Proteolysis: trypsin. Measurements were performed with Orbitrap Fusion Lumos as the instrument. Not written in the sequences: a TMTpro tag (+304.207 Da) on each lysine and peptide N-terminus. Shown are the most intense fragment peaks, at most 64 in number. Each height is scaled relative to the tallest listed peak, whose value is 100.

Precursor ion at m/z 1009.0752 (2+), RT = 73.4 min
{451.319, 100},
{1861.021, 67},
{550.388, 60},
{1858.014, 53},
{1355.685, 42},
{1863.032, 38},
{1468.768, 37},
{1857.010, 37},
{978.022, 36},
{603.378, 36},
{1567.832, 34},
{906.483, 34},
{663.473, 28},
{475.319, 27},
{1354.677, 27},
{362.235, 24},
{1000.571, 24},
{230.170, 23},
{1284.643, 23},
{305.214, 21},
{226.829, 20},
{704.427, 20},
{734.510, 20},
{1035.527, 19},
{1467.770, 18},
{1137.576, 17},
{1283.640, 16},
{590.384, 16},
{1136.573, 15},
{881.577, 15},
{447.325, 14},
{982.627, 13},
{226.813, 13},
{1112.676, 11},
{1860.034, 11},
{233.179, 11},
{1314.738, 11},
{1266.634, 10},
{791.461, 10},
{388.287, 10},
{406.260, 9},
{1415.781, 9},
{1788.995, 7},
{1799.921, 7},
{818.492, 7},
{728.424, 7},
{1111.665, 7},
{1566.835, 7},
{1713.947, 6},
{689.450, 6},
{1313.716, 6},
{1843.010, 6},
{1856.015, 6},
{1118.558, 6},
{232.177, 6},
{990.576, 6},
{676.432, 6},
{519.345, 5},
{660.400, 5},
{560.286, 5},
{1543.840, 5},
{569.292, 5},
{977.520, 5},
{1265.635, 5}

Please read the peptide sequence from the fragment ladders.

Precursor m/z 1009.0752 at 2+ works out to 2016.136 Da neutral mass.

y series, reading in from the C-terminus, initial value water plus a proton (19.018):
y1 451.319: +432.301 = K(+304.21)
y2 550.388: +99.069 = V
y3 663.473: +113.085 = L/I
y4 734.510: +71.037 = A
y5 881.577: +147.067 = F
y6 982.627: +101.050 = T
y7 1111.665: +129.038 = E
y9 1313.716: +202.051 = possibly D + S (order not shown)
From the last y ion to the whole peptide (MH+): 703.43 = a gap, not read here

b ladder (N-terminus first), start = proton (1.007):
b1 362.235: +361.228 = G with the terminal +304.21
b2 475.319: +113.084 = L/I
b3 603.378: +128.059 = Q
b4 704.427: +101.049 = T
b5 791.461: +87.034 = S
b6 906.483: +115.022 = D
b7 1035.527: +129.044 = E
b8 1136.573: +101.046 = T
b9 1283.640: +147.067 = F
b10 1354.677: +71.037 = A
b11 1467.770: +113.093 = L/I
b12 1566.835: +99.065 = V
The gap from the last b ion to the whole peptide (MH+, less water) is 432.30, which corresponds to K(+304.21)

The peptide matched here is GLQTSDETFAIVK; its mass is calculated as 2016.139 Da. The mass differences alone cannot distinguish L from I.

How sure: firm, 99%
Identified fragments:
* 451.32 = y1 +K
* 550.39 = y2 +V
* 663.47 = y3 +I
* 734.51 = y4 +A
* 881.58 = y5 +F
* 982.63 = y6 +T
* 1111.67 = y7 +E
* 1313.72 = y9 +SD
* 362.24 = b1 +G
* 475.32 = b2 +L
* 603.38 = b3 +Q
* 704.43 = b4 +T
* 791.46 = b5 +S
* 906.48 = b6 +D
* 1035.53 = b7 +E
* 1136.57 = b8 +T
* 1283.64 = b9 +F
* 1354.68 = b10 +A
* 1467.77 = b11 +I
* 1566.84 = b12 +V
* 1118.56 = b8-H2O
* 1265.64 = b9-H2O
* 447.33 = a2
* 676.43 = a4
* 1000.57 = parent-NH3²⁺
* 305.21 = tag ion
* 1137.58 = b8 13C
* 1284.64 = b9 13C
* 1355.69 = b10 13C